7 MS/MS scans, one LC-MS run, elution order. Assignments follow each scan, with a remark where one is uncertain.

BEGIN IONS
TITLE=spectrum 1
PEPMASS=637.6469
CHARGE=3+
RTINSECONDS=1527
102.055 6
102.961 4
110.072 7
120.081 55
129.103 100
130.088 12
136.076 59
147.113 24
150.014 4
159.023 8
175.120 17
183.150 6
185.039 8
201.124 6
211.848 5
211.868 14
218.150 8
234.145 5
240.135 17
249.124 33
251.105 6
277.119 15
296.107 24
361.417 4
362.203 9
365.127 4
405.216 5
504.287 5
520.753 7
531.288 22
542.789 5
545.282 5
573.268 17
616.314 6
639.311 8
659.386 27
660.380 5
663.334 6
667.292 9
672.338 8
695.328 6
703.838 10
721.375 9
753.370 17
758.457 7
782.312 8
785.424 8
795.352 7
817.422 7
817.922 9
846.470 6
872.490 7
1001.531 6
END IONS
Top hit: FEKVEEM(ox)ENVKEQVR as its M+1 isotope
ID confidence: 99%
Backbone bonds with an ion: 10 of 14 | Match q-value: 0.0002
Fragment annotation: 102.055 imm. E | 120.081 imm. F | 175.120 y1 | 249.124 a2 | 277.119 b2 | 405.216 b3 | 504.287 b4 | 531.288 y4 | 545.282 y13^3 | 639.311 y10^2 | 659.386 y5 | 695.328 y11-NH3^2 | 703.838 y11^2 | 721.375 y12-CH4SO^2 | 753.370 y12^2 | 758.457 y6 | 817.422 y13^2 | 817.922 y13^2 M+1 | 872.490 y7 | 1001.531 y8

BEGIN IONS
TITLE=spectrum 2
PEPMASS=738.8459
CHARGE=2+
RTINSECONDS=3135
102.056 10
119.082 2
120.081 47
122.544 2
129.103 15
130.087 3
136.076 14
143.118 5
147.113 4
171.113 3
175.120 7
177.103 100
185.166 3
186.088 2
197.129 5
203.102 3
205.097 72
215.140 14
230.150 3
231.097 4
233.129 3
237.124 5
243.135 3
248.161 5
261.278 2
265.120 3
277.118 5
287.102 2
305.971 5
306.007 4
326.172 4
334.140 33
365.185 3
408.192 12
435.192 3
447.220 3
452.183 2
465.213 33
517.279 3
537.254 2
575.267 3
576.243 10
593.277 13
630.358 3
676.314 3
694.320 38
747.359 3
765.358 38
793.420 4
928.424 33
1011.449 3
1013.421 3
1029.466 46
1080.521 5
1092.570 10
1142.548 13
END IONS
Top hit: GFEITYATQGC(cam)TK as its M+1 isotope
ID confidence: 99%
Backbone bonds with an ion: 11 of 12 | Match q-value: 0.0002
Fragment annotation: 102.056 imm. E | 120.081 imm. F | 129.103 y1-H2O | 130.087 y1-NH3 | 136.076 imm. Y | 147.113 y1 | 177.103 a2 | 186.088 internal QG | 197.129 internal IT-H2O | 205.097 b2 | 215.140 internal IT | 230.150 y2-H2O | 237.124 internal TY-CO | 243.135 internal EI | 248.161 y2 | 265.120 internal TY | 277.118 internal FE | 334.140 b3 | 408.192 y3 | 447.220 b4 | 465.213 y4 | 575.267 y5-H2O | 576.243 y5-NH3 | 593.277 y5 | 676.314 y6-H2O | 694.320 y6 | 765.358 y7 | 928.424 y8 | 1011.449 y9-H2O | 1029.466 y9 | 1142.548 y10

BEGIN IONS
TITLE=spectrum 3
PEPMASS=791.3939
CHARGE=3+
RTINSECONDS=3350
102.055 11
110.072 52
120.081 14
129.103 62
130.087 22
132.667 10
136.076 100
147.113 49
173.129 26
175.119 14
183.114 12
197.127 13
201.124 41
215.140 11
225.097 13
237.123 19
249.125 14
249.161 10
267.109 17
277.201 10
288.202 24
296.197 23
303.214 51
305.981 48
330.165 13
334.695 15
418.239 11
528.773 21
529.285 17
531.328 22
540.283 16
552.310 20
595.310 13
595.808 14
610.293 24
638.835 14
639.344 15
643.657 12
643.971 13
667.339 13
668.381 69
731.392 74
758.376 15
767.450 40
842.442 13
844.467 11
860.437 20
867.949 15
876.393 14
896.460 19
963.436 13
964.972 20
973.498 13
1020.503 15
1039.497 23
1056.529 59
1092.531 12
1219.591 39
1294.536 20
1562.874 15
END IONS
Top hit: VTIEHSLSDGLYC(cam)EVHIDRK as its M+1 isotope
ID confidence: 99%
Backbone bonds with an ion: 12 of 19 | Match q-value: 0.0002
Fragment annotation: 102.055 imm. E | 110.072 imm. H | 129.103 y1-H2O | 130.087 y1-NH3 | 136.076 imm. Y | 147.113 y1 | 173.129 a2 | 183.114 b2-H2O | 197.127 internal TI-H2O | 201.124 b2 | 215.140 internal TI | 225.097 internal HS | 267.109 internal EH | 296.197 b3-H2O | 303.214 y2 | 334.695 y5^2 | 418.239 y3 | 528.773 y8^2 | 531.328 y4 | 610.293 y9^2 | 639.344 a6 | 667.339 b6 | 668.381 y5 | 767.450 y6 | 964.972 y16^2 | 1020.503 y17-H2O^2 | 1039.497 b10 | 1056.529 y8 | 1219.591 y9

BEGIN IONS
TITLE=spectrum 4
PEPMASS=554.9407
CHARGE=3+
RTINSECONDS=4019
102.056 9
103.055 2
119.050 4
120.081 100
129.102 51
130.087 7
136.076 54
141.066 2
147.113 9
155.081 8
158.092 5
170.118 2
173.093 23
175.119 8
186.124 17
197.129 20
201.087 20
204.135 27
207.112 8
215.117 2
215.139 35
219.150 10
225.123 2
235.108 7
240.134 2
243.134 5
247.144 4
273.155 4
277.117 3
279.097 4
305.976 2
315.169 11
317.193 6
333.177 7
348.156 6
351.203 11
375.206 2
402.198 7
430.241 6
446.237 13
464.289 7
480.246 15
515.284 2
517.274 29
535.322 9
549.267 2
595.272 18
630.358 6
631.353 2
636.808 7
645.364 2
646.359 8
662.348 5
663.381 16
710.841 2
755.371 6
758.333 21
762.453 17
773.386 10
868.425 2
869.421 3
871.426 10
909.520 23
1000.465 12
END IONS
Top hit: ELFSGKEIYDFEGK as its M+1 isotope
ID confidence: 99%
Backbone bonds with an ion: 10 of 13 | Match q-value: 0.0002
Fragment annotation: 102.056 a1 | 120.081 imm. F | 129.102 y1-H2O | 130.087 y1-NH3 | 136.076 imm. Y | 147.113 y1 | 186.124 y2-H2O | 204.135 y2 | 207.112 internal FS-CO | 215.139 a2 | 225.123 b2-H2O | 235.108 internal FS | 243.134 b2 | 273.155 internal SGK | 277.117 internal FE | 279.097 internal YD | 315.169 y3-H2O | 333.177 y3 | 402.198 internal SGKE | 480.246 y4 | 595.272 y5 | 636.808 y11^2 | 662.348 b6 | 758.333 y6 | 773.386 b7-H2O | 871.426 y7 | 1000.465 y8

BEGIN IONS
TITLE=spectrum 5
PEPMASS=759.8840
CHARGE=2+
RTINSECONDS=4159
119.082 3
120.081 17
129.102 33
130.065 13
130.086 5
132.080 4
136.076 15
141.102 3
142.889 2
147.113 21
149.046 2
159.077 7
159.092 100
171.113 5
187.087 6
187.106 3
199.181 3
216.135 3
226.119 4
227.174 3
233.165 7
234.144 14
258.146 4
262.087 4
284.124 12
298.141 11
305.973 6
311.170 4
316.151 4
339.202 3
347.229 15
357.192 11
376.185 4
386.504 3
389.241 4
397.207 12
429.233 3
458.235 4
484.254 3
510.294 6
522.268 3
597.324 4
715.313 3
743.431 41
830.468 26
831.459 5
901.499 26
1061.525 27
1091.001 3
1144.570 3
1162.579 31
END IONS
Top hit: LGWTC(cam)ASPE(cam)ILSK
ID confidence: 70%
Fragment annotation: 129.102 y1-H2O | 130.086 y1-NH3 | 147.113 y1 | 159.077 internal AS | 159.092 imm. W | 171.113 b2 | 199.181 internal IL-CO | 216.135 y2-H2O | 227.174 internal IL | 234.144 y2 | 262.087 internal TC(cam) | 284.124 internal PE(cam) | 347.229 y3 | 357.192 b3 | 397.207 internal PE(cam)I | 458.235 b4 | 510.294 internal PE(cam)IL | 522.268 y9-H2O^2 | 597.324 internal PE(cam)ILS | 743.431 y6 | 830.468 y7 | 901.499 y8 | 1061.525 y9 | 1144.570 y10-H2O | 1162.579 y10

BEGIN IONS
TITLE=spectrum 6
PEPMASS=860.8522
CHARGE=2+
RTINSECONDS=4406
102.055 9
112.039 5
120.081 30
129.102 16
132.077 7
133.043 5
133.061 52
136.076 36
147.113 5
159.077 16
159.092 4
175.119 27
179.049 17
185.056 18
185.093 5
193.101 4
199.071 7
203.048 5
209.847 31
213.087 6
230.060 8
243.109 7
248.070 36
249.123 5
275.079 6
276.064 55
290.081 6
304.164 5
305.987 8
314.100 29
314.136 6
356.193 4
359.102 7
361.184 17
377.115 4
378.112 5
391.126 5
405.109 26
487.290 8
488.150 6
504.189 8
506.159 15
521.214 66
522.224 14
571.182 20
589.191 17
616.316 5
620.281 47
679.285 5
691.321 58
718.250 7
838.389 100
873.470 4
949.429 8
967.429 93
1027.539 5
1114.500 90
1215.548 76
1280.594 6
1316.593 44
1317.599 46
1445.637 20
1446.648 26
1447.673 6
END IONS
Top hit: N(deam)C(cam)ETTFEFAVC(cam)GER
ID confidence: 99%
Backbone bonds with an ion: 12 of 13 | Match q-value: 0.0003
Fragment annotation: 102.055 imm. E | 120.081 imm. F | 133.043 imm. C(cam) | 175.119 y1 | 248.070 a2 | 249.123 internal TF | 276.064 b2 | 290.081 internal C(cam)E | 304.164 y2 | 361.184 y3 | 377.115 a3 | 391.126 internal C(cam)ET | 405.109 b3 | 488.150 b4-H2O | 504.189 y4-NH3 | 506.159 b4 | 521.214 y4 | 589.191 b5-H2O | 620.281 y5 | 691.321 y6 | 838.389 y7 | 949.429 y8-H2O | 967.429 y8 | 1114.500 y9 | 1215.548 y10 | 1316.593 y11 | 1317.599 y11 M+1 | 1445.637 y12 | 1446.648 y12 M+1

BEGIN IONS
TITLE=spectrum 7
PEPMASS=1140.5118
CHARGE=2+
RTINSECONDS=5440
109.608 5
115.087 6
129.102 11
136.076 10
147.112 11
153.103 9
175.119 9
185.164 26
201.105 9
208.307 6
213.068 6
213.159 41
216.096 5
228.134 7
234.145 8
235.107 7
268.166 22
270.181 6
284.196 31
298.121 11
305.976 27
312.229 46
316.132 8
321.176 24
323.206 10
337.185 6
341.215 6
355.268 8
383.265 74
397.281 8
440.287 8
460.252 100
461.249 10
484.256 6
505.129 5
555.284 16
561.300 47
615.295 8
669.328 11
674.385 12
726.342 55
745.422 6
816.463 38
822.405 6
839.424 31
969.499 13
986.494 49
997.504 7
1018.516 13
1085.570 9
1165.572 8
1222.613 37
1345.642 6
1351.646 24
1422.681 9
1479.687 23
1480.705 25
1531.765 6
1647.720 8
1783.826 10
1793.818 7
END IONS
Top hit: LGPMSFDSDDEVFLGNSFSSK as its M+1 isotope
ID confidence: 99%
Backbone bonds with an ion: 10 of 20 | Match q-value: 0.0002
Fragment annotation: 129.102 y1-H2O | 147.112 y1 | 153.103 b2-H2O | 234.145 y2 | 268.166 b3 | 298.121 internal PMS-H2O | 316.132 internal PMS | 321.176 y3 | 555.284 y5 | 615.295 b6-H2O | 669.328 y6 | 726.342 y7 | 822.405 y8-NH3 | 839.424 y8 | 986.494 y9 | 1085.570 y10

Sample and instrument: The biological material was derived from Clostridioides difficile 630. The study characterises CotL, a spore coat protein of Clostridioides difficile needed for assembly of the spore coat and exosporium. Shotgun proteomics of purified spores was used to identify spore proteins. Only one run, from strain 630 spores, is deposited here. The sample: strain: 630; material: spores; extract: total spore proteins, urea 8 M. The digestion used trypsin. Acquired on Q Exactive HF with HCD.